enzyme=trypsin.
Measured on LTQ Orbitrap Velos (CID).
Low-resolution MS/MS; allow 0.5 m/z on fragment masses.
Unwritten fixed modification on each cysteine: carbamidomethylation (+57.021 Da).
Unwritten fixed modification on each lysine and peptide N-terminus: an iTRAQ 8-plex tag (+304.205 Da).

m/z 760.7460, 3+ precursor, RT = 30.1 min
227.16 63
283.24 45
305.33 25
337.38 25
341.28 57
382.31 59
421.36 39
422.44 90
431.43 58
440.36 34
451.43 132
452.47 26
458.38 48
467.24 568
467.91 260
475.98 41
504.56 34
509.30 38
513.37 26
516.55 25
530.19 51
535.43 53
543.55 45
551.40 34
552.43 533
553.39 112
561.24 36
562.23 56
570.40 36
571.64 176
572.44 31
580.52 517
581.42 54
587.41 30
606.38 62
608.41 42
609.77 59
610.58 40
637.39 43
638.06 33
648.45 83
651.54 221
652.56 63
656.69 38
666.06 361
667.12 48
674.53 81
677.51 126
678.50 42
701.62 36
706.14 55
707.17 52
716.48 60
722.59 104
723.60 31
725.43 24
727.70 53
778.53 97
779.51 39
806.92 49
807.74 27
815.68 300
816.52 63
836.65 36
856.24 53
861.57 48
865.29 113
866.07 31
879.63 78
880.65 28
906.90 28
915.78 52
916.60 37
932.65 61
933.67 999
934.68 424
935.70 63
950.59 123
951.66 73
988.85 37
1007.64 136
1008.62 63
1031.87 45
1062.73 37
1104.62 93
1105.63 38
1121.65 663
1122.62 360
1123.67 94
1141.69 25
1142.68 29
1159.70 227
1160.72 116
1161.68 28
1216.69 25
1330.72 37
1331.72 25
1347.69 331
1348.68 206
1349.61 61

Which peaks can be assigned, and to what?
451.43 y(1) +K | 552.43 y(2) +T | 651.54 y(3) +V | 722.59 y(4) +A | 836.65 y(5) +N | 933.67 y(6) +P | 467.24 y(6)(2+) | 1062.73 y(7) +E | 1159.70 y(8) +P | 580.52 y(8)(2+) | 666.06 y(10)(2+) +GN | 701.62 y(11)(2+) +A | 606.38 b(3) +TEA | 677.51 b(4) +A | 778.53 b(5) +T | 879.63 b(6) +T | 950.59 b(7) +A | 1007.64 b(8) +G | 1121.65 b(9) +N | 1347.69 b(11) +PE | 674.53 b(11)(2+) | 815.68 b(14)(2+) +PNA | 571.64 y(8)-H2O(2+) | 861.57 b(6)-H2O | 1104.62 b(9)-NH3 | 865.29 b(15)(2+) or y(15)-NH3(2+) | 452.47 y(1)+i | 553.39 y(2)+i | 652.56 y(3)+i | 678.50 b(4)+i | 723.60 y(4)+i | 779.51 b(5)+i | 880.65 b(6)+i | 934.68 y(6)+i | 951.66 b(7)+i | 1008.62 b(8)+i | 1105.63 b(9)-NH3+i | 1122.62 b(9)+i | 1160.72 y(8)+i | 1348.68 b(11)+i

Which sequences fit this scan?
TEAATTAGNPEPNAVTK
Assignment confidence: near certain

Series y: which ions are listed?
y1, y2, y3, y4, y5, y6, y7, y8, y10 and y11.

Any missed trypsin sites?
It has none.

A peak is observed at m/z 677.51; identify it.
The peak at m/z 677.51 is assigned to b(4), which represents the first 4 residues (TEAA), charge 1+.